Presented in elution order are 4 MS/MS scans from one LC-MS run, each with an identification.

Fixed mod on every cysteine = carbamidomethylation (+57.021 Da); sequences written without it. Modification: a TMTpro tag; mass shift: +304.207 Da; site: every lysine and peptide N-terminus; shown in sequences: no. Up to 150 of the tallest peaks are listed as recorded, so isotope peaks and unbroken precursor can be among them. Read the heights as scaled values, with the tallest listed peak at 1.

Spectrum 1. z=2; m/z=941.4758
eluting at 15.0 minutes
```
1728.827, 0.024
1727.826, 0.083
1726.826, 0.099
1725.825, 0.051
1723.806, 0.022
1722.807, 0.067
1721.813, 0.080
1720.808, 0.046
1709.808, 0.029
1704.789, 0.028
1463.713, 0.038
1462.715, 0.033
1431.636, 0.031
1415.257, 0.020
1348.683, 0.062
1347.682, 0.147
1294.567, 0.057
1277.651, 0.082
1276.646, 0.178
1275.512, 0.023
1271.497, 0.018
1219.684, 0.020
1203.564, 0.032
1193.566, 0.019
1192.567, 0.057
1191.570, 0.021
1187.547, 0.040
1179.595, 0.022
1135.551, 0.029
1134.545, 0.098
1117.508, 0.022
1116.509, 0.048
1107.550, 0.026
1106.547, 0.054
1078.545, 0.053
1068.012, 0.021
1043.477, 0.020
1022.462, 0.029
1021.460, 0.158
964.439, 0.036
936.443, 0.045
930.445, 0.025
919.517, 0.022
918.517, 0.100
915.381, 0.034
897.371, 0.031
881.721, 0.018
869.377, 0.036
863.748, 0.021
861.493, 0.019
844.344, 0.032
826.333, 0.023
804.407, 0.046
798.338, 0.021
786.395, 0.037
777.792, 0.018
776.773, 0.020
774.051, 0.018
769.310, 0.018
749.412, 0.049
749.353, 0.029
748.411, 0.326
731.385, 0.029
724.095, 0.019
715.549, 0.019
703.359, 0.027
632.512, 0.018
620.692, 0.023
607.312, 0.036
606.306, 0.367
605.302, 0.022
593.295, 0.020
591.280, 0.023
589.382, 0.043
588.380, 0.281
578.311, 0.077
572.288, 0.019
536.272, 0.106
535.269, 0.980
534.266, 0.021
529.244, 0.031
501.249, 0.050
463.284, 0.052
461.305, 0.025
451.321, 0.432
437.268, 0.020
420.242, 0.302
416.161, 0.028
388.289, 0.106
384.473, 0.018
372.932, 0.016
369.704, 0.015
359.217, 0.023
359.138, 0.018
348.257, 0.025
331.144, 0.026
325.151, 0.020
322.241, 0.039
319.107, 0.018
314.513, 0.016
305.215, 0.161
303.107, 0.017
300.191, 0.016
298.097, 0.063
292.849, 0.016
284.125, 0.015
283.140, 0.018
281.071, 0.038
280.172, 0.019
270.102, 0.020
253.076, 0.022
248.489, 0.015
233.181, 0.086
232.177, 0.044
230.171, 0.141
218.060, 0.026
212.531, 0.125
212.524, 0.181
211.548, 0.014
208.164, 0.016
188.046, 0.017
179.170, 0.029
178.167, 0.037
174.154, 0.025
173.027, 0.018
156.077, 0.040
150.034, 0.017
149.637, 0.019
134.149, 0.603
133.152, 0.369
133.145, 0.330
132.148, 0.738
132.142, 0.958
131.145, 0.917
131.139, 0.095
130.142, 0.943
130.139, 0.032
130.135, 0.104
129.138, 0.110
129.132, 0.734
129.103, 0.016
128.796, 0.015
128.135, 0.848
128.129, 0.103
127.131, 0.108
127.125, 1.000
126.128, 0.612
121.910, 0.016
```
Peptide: DDAPTCGICHK (high, 99%)
Molecular formula: C66[13C]14H130N18[15N]4O25S2
Protein match: Regulating synaptic membrane exocytosis protein 1 (Rims1, Q9JIR4)
Location: 134-144
Order taken from the database: none
Peak assignments:
tag reporter 126.128
tag reporter 127.125
tag reporter 127.131
tag reporter 128.129
tag reporter 128.135
tag reporter 129.132
tag reporter 129.138
tag reporter 130.135
tag reporter 130.139
tag reporter 130.142
tag reporter 131.139
tag reporter 131.145
tag reporter 132.142
tag reporter 132.148
tag reporter 133.145
tag reporter 133.152
tag reporter 134.149
internal CG 218.060
internal CH-CO 270.102
internal DAP 284.125
internal CH 298.097
tag ion 305.215
internal TCG 319.107
internal CGI 331.144
internal PTC 359.138
internal PTCG 416.161
b1 420.242
y1 451.321
internal PTCGI 529.244
b2 535.269
b2 iso1 536.272
a3 578.311
y2 588.380
y2 iso1 589.382
b3 606.306
b3 iso1 607.312
b4 703.359
y3-NH3 731.385
y3 748.411
y3 iso1 749.412
b5-H2O 786.395
b5 804.407
y4 861.493
y5 918.517
y5 iso1 919.517
a6 936.443
b6 964.439
b7 1021.460
b7 iso1 1022.462
y6 1078.545
a8 1106.547
a8 iso1 1107.550
b8 1134.545
b8 iso1 1135.551
y7 1179.595
y8 1276.646
y8 iso1 1277.651
b9 1294.567
y9 1347.682
y9 iso1 1348.683
b10 1431.636
y10 1462.715
y10 iso1 1463.713

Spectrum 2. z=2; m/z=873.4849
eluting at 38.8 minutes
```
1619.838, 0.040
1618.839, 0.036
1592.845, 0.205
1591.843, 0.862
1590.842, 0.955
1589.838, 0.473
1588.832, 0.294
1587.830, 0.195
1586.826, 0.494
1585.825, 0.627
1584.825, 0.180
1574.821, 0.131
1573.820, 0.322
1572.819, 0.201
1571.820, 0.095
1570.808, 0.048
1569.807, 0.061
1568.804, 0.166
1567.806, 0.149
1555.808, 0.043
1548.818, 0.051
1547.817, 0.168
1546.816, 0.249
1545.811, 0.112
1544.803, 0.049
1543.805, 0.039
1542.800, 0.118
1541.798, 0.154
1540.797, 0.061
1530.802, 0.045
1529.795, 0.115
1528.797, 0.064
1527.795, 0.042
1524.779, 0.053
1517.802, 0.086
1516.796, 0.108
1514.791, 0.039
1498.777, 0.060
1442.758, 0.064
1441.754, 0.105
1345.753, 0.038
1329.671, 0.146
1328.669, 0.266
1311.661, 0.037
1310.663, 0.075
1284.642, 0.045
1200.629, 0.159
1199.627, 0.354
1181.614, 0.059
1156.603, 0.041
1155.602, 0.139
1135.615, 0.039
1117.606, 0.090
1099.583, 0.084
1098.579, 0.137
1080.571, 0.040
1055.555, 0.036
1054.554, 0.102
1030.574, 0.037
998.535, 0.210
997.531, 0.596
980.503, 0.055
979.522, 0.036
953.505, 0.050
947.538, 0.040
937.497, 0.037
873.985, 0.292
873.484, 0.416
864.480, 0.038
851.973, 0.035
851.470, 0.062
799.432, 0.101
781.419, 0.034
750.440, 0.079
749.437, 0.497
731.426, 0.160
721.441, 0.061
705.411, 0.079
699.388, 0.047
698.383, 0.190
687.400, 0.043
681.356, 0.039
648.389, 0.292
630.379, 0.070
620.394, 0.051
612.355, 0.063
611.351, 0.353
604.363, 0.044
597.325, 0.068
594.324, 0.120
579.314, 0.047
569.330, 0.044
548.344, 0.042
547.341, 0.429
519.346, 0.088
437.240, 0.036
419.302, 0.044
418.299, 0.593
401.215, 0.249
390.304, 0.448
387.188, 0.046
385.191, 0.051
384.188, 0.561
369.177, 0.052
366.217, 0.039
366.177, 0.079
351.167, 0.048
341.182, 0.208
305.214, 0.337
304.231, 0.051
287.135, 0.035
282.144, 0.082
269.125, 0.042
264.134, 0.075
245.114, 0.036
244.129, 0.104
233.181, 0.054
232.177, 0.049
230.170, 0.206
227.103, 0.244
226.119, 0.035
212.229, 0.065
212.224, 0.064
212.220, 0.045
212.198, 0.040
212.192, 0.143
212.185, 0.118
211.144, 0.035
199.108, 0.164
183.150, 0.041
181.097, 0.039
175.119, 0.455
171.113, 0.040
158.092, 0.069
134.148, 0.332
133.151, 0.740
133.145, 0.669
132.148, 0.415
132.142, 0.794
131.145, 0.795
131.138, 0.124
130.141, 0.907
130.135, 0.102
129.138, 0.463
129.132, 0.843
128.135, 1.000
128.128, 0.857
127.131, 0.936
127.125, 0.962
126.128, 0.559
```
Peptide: LETTPTTSPLPER (high, 99%)
Molecular formula: C70[13C]7H129N17[15N]2O26
Order taken from the database: P5-T6, P9-L10, P11-E12
Peak assignments:
tag reporter 126.128
tag reporter 127.125
tag reporter 127.131
tag reporter 128.128
tag reporter 128.135
tag reporter 129.132
tag reporter 129.138
tag reporter 130.135
tag reporter 130.141
tag reporter 131.138
tag reporter 131.145
tag reporter 132.142
tag reporter 132.148
tag reporter 133.145
tag reporter 133.151
tag reporter 134.148
y1-NH3 158.092
internal TP-CO 171.113
y1 175.119
internal TP-H2O 181.097
internal PL-CO 183.150
internal TP 199.108
internal PL 211.144
internal PE 227.103
y2-NH3 287.135
tag ion 305.214
y6-NH3^2+ 341.182
y3-NH3 384.188
y3-NH3 iso1 385.191
internal PTTS 387.188
a1 390.304
y3 401.215
b1 418.299
b1 iso1 419.302
internal PLPE 437.240
a2 519.346
b2 547.341
b2 iso1 548.344
y5-NH3 594.324
internal PTTSPL 597.325
y5 611.351
y5 iso1 612.355
a3 620.394
b3-H2O 630.379
b3 648.389
y6-NH3 681.356
y6 698.383
y6 iso1 699.388
a4 721.441
b4-H2O 731.426
b4 749.437
b4 iso1 750.440
y7-H2O 781.419
y7 799.432
precursor-H2O^2+ 864.480
precursor^2+ 873.484
precursor^2+ iso1 873.985
b6 947.538
y9-H2O 979.522
y9-NH3 980.503
y9 997.531
y9 iso1 998.535
b7-H2O 1030.574
y10-H2O 1080.571
y10 1098.579
y10 iso1 1099.583
b8-H2O 1117.606
b8 1135.615
y11-H2O 1181.614
y11 1199.627
y11 iso1 1200.629
y12-H2O 1310.663
y12-H2O iso1 1311.661
y12 1328.669
y12 iso1 1329.671
b10 1345.753

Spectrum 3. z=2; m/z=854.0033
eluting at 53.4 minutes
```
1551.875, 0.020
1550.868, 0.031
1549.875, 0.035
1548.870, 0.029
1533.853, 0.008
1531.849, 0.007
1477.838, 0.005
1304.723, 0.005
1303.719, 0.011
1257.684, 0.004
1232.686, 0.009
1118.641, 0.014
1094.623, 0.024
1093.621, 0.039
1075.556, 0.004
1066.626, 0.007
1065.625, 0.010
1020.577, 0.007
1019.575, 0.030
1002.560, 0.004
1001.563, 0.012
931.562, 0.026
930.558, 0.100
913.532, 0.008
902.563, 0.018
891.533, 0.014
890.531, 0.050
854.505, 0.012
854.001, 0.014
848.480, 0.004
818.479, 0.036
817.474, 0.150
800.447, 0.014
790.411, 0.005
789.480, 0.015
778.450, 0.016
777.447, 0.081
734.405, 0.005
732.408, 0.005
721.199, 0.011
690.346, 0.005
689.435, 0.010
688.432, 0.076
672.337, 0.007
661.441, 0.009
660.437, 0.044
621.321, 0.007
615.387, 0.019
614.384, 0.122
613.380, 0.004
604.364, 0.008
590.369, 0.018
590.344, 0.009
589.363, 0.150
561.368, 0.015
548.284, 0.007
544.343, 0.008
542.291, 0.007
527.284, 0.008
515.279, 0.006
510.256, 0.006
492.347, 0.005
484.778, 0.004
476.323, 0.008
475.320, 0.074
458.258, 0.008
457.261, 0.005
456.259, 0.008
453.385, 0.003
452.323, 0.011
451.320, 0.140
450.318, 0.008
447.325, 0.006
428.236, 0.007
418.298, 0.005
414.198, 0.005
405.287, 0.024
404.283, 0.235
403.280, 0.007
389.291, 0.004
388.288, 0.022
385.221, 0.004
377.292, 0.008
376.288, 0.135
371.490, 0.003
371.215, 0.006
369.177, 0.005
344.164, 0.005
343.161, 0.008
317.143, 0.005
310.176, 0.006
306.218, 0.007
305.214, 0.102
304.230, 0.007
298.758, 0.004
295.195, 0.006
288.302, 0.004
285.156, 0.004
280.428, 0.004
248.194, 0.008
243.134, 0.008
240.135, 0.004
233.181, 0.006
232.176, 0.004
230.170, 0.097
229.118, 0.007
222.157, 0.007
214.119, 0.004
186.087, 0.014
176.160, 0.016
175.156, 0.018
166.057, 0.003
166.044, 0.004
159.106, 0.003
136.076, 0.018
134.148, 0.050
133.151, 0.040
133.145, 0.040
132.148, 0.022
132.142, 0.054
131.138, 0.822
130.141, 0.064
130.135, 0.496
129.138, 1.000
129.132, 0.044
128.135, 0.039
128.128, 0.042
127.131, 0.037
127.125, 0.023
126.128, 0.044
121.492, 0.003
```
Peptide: VANVELYYK (high, 99%)
Molecular formula: C68[13C]14H129N13[15N]4O21
Protein match: Clathrin heavy chain 1 (Cltc, P11442)
Location: 1398-1406
Order taken from the database: none
Peak assignments:
tag reporter 126.128
tag reporter 127.125
tag reporter 127.131
tag reporter 128.128
tag reporter 128.135
tag reporter 129.132
tag reporter 129.138
tag reporter 130.135
tag reporter 130.141
tag reporter 131.138
tag reporter 132.142
tag reporter 132.148
tag reporter 133.145
tag reporter 133.151
tag reporter 134.148
Y immonium 136.076
internal AN 186.087
internal NV 214.119
internal VE 229.118
internal EL 243.134
internal ANV 285.156
tag ion 305.214
tag ion iso1 306.218
internal NVE 343.161
a1 376.288
a1 iso1 377.292
b1 404.283
b1 iso1 405.287
internal ANVE 414.198
a2 447.325
y1 451.320
y1 iso1 452.323
b2 475.320
b2 iso1 476.323
a3 561.368
b3 589.363
b3 iso1 590.369
y2 614.384
y2 iso1 615.387
a4 660.437
a4 iso1 661.441
b4 688.432
b4 iso1 689.435
y3 777.447
y3 iso1 778.450
a5 789.480
b5-NH3 800.447
b5 817.474
b5 iso1 818.479
precursor^2+ 854.001
precursor^2+ iso1 854.505
y4 890.531
y4 iso1 891.533
a6 902.563
b6-NH3 913.532
b6 930.558
b6 iso1 931.562
y5-H2O 1001.563
y5-H2O iso1 1002.560
y5 1019.575
y5 iso1 1020.577
a7 1065.625
a7 iso1 1066.626
b7 1093.621
b7 iso1 1094.623
y6 1118.641
y7 1232.686
y8 1303.719
y8 iso1 1304.723

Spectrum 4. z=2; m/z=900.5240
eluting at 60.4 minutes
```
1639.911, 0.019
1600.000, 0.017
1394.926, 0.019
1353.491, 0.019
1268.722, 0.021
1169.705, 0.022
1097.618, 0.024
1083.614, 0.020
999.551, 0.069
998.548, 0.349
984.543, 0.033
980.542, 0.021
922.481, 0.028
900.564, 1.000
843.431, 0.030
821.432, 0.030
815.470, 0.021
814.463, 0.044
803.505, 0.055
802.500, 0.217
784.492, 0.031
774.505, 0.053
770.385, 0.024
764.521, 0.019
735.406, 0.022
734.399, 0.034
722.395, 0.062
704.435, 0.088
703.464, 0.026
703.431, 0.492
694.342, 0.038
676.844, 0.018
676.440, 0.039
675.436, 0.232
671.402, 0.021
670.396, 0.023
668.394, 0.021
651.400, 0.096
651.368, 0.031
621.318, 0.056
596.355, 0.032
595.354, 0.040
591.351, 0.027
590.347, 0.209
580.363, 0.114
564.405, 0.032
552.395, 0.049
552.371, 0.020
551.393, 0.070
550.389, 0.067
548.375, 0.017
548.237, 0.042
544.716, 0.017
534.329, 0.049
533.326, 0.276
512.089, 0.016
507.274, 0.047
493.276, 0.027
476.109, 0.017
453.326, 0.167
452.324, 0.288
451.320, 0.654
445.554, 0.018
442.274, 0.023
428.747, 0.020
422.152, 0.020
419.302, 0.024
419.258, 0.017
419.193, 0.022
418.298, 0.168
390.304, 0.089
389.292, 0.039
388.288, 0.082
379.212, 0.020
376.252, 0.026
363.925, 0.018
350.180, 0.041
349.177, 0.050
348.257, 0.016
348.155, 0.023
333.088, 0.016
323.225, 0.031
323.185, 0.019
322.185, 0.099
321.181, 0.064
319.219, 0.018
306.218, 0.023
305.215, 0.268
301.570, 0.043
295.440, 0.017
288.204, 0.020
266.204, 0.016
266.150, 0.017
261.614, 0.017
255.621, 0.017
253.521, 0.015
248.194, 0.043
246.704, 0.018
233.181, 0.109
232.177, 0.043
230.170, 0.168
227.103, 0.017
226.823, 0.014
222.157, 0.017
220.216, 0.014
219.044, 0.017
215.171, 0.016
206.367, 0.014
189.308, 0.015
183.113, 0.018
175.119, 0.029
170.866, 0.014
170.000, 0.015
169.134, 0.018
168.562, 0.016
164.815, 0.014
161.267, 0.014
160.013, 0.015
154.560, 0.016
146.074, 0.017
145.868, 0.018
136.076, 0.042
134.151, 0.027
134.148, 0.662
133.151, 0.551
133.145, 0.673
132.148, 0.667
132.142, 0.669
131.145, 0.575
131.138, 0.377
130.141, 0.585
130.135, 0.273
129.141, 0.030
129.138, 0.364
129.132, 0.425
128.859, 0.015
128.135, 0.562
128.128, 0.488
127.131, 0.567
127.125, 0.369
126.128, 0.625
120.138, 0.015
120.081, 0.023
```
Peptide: LDGLVPSYAEK (high, 99%)
Molecular formula: C70[13C]14H136N14[15N]4O24
Protein match: Anthrax toxin receptor (Antxr2, A0A8I5ZVI5)
Location: 151-161
Order taken from the database: P6-S7
Peak assignments:
tag reporter 126.128
tag reporter 127.125
tag reporter 127.131
tag reporter 128.128
tag reporter 128.135
tag reporter 129.132
tag reporter 129.138
tag reporter 129.141
tag reporter 130.135
tag reporter 130.141
tag reporter 131.138
tag reporter 131.145
tag reporter 132.142
tag reporter 132.148
tag reporter 133.145
tag reporter 133.151
tag reporter 134.148
tag reporter 134.151
Y immonium 136.076
tag ion 305.215
tag ion iso1 306.218
internal PSY 348.155
a1 390.304
b1 418.298
internal PSYA 419.193
b1 iso1 419.302
y1 451.320
y1 iso1 452.324
y1 iso2 453.326
b2 533.326
b2 iso1 534.329
internal PSYAE 548.237
y2 580.363
b3 590.347
b3 iso1 591.351
y3 651.400
a4 675.436
a4 iso1 676.440
b4 703.431
b4 iso1 704.435
a5 774.505
b5-H2O 784.492
b5 802.500
b5 iso1 803.505
y4 814.463
y4 iso1 815.470
y6-H2O 980.542
y6 998.548
y6 iso1 999.551
y7 1097.618
Probably co-isolated: SDNISTISILK (2+, m/z 900.04): b2 507.274, y2 564.405, b3 621.318, b4 734.399, y4 764.521, b5 821.432, b6 922.481

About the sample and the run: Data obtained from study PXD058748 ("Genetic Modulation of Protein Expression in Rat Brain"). The biological source of the sample is Rattus norvegicus. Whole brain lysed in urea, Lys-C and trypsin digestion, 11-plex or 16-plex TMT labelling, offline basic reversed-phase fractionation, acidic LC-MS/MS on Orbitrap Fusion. Conditions of this sample: material: whole brain. Protease for the digest: trypsin. Instrument = Orbitrap Fusion; fragmentation = HCD.